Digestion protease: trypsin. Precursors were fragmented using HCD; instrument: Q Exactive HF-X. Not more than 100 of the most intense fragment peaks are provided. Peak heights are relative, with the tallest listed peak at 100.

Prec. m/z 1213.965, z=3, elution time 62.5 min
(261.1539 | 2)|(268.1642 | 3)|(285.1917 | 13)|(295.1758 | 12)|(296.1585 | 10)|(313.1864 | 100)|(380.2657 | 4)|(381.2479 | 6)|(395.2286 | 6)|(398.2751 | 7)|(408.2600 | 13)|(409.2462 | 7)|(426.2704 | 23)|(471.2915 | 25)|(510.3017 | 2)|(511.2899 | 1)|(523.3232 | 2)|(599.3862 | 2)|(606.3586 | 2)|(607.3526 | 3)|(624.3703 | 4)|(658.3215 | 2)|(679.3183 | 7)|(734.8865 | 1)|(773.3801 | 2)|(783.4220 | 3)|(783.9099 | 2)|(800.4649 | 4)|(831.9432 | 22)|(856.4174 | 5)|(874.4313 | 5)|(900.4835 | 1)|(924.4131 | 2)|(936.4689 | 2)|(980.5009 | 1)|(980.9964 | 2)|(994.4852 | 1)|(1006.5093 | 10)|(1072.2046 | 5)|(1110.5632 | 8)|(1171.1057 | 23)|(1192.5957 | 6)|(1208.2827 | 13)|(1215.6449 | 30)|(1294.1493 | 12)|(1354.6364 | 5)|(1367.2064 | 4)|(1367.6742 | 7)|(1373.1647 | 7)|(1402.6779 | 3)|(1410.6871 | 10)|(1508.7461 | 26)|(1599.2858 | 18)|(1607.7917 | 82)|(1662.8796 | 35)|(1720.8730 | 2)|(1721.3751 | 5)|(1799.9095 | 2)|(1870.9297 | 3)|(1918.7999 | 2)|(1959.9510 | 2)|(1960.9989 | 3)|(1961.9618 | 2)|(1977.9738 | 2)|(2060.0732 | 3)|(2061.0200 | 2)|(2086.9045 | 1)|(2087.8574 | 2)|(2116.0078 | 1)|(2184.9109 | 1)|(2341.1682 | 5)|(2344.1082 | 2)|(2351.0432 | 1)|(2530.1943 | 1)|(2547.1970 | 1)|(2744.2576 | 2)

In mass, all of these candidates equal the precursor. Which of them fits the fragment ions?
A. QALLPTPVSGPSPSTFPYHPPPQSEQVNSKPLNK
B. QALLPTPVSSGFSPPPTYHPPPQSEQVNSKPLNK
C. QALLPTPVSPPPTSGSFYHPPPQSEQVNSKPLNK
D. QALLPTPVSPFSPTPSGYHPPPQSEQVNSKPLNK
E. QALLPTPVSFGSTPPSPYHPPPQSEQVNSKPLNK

The answer is E, QALLPTPVSFGSTPPSPYHPPPQSEQVNSKPLNK.

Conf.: 99%
Labelled peaks: 261.1539: y2, 285.1917: a3, 295.1758: b3-18, 296.1585: b3-17, 313.1864: b3, 395.2286: PTPV internal, 398.2751: a4, 408.2600: b4-18, 409.2462: b4-17, 426.2704: b4, 471.2915: y4, 523.3232: b5, 599.3862: y5, 606.3586: b6-18, 607.3526: b6-17, 624.3703: b6, 679.3183: PPSPYH internal, 734.8865: y13^2, 783.4220: y14^2, 800.4649: y7, 831.9432: y15^2, 900.4835: y16^2, 980.5009: b19-18^2, 980.9964: b19-17^2, 1171.1057: y21^2, 1208.2827: prec-17^3, 1367.2064: y25^2, 1410.6871: y26^2, 1508.7461: y28^2, 1599.2858: y30-17^2, 1607.7917: y30^2, 1662.8796: y15, 1720.8730: y32^2, 1721.3751: y32^2 M+1, 1799.9095: y16, 1960.9989: b19-17, 1977.9738: b19, 2060.0732: y18, 2341.1682: y21